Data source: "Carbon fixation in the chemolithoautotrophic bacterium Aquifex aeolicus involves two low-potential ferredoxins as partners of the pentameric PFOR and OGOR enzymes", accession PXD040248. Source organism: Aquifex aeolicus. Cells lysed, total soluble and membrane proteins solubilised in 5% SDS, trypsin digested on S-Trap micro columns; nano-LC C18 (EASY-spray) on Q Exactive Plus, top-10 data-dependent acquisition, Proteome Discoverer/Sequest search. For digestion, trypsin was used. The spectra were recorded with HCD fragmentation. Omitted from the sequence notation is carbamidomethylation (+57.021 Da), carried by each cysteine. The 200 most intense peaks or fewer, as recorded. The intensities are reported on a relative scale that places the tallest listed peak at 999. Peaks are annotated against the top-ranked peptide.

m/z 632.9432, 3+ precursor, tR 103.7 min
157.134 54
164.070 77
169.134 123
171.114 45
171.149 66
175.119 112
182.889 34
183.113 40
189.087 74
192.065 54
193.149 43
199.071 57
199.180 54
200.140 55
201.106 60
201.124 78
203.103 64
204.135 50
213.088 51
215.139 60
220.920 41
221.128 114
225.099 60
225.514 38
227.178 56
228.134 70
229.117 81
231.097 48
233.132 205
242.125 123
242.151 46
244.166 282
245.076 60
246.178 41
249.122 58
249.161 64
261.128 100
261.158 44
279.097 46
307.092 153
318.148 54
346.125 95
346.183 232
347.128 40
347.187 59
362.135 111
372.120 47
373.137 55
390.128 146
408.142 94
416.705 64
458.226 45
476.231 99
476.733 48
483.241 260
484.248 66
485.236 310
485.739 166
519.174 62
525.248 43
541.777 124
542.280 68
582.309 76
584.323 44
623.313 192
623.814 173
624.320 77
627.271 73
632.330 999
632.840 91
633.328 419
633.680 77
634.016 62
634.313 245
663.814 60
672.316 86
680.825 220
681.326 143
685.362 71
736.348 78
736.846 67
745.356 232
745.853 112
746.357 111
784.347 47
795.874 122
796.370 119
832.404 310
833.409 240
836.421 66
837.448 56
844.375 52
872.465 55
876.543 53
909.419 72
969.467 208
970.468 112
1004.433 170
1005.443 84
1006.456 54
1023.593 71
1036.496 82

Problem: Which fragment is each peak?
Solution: 175.119 y1 +R; 346.183 y4 +GGG; 483.241 y5 +H; 242.125 y5²⁺; 582.309 y6 +V; 832.404 y8 +SY; 416.705 y8²⁺; 969.467 y9 +H; 485.236 y9²⁺; 541.777 y10²⁺ +L; 623.313 y11²⁺ +Y; 680.825 y12²⁺ +D; 795.874 y14²⁺ +TE; 192.065 b1 +[Formyl]-Y; 307.092 b2 +D; 408.142 b3 +T; 476.231 y9-H2O²⁺; 672.316 y12-NH3²⁺; 736.348 y13-H2O²⁺; 844.375 y15-H2O²⁺; 390.128 b3-H2O; 519.174 b4-H2O; 164.070 a1; 279.097 a2; 627.271 p-NH3³⁺; 203.103 internal-TE-CO; 213.088 internal-TE-H2O; 225.099 internal-HS; 231.097 internal-TE; 245.076 internal-ED; 346.125 internal-DTE; 347.128 internal-DTE+i; 347.187 y4+i; 476.733 y9-H2O²⁺+i; 484.248 y5+i; 485.739 y9²⁺+i; 542.280 y10²⁺+i; 623.814 y11²⁺+i; 624.320 y11²⁺+2i; 681.326 y12²⁺+i; 736.846 y13-H2O²⁺+i; 796.370 y14²⁺+i; 833.409 y8+i; 970.468 y9+i

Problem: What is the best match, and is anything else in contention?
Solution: [Formyl]-YDTEDYLHSYVHGGGR (very likely)

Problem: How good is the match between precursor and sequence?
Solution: That is an error of +0.2 ppm, since the calculated m/z is 632.9431.

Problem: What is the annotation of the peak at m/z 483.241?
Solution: The identity of the m/z 483.241 peak is y5: the last 5 residues (HGGGR), charge 1+.

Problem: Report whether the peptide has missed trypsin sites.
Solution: It has none.

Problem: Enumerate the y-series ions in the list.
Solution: y1, y4, y5, y6, y8, y9, y10, y11, y12 and y14.